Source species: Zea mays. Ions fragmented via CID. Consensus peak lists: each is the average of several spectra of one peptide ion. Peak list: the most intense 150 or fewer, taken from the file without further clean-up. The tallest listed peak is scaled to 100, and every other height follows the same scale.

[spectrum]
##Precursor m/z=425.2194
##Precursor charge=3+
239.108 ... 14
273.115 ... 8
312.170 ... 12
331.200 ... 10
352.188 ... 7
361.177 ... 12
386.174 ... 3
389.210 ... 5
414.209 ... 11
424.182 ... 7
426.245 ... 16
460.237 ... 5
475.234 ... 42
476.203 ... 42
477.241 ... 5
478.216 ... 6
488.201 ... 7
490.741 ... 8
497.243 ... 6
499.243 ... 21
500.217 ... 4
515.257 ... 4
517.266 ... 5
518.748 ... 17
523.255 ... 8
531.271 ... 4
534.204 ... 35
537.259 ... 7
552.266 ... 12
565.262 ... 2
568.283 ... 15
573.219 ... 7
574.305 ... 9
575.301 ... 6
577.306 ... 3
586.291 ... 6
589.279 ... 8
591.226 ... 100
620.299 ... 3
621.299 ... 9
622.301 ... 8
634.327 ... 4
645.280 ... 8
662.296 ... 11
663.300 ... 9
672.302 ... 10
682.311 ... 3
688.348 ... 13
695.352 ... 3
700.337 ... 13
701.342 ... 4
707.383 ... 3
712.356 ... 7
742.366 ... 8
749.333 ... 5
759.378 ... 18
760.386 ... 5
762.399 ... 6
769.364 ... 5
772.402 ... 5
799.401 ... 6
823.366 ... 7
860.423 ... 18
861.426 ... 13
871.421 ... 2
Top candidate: YIHTANVYHR, 0.99
PTMs: none | Elemental formula: C58H84N18O15 | Theoretical neutral mass: 1272.6364 Da | Explained intensity: 36% | Cleavages seen: 7 of 9
Labelled peaks:
312.170	y_2
352.188	internal-IHT
414.209	b_3
424.182	internal-HTAN
475.234	y_3
490.741	y_8-NH3^2
497.243	b_4-H2O
499.243	y_8^2
515.257	b_4
568.283	b_5-H2O
574.305	y_4
575.301	y_4 M+1
586.291	b_5
682.311	b_6-H2O
688.348	y_5
700.337	b_6
701.342	b_6 M+1
742.366	y_6-NH3
759.378	y_6
760.386	y_6 M+1
799.401	b_7
860.423	y_7
861.426	y_7 M+1